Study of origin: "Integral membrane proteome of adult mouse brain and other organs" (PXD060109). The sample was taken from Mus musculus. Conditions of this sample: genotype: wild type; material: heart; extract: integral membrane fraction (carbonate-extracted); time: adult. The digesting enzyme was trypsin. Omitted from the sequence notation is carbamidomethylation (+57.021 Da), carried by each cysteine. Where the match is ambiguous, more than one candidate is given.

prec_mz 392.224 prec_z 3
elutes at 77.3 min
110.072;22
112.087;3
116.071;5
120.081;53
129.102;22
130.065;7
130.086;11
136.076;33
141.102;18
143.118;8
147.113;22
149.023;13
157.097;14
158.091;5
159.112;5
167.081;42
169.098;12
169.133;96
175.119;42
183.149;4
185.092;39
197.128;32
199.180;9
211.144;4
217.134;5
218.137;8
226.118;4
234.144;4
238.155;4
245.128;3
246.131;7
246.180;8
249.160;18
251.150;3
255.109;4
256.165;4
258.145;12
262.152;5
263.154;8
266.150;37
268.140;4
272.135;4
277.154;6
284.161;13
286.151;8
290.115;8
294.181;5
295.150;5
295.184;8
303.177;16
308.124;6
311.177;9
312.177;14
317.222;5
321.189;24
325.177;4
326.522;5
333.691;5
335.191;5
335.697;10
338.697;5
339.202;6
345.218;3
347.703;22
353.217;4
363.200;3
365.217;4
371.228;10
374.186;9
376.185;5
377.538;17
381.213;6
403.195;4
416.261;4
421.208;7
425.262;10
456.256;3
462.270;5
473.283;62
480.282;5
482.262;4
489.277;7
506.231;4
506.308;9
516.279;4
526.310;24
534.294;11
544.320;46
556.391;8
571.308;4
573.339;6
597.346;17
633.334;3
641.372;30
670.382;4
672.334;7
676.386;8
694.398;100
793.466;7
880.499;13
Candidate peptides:
  LYSGLPAGIQR (secure)
Modifications: none; Monoisotopic mass: 1173.6506 Da; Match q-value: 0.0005; Protein's organism: Mus musculus; Neutral mass: 1173.650 Da; Order not shown by the fragments: L1-Y2, S3-G4
Peak labels: 112.087 (Imm-R-NH3) | 136.076 (Imm-Y) | 158.091 (y1-NH3) | 175.119 (y1) | 226.118 (int(PAG)) | 249.160 (a2) | 258.145 (int(SGL)) | 277.154 (b2) | 286.151 (y2-NH3) | 290.115 (int(YSG-H2O)) | 303.177 (y2) | 308.124 (int(YSG)) | 321.189 (y6^2+) | 339.202 (int(GLPA)) | 403.195 (b4-H2O) | 416.261 (y3) | 421.208 (b4) | 456.256 (y4-NH3) | 473.283 (y4) | 516.279 (b5-H2O) | 534.294 (b5) | 544.320 (y5) | 641.372 (y6) | 880.499 (y9-H2O)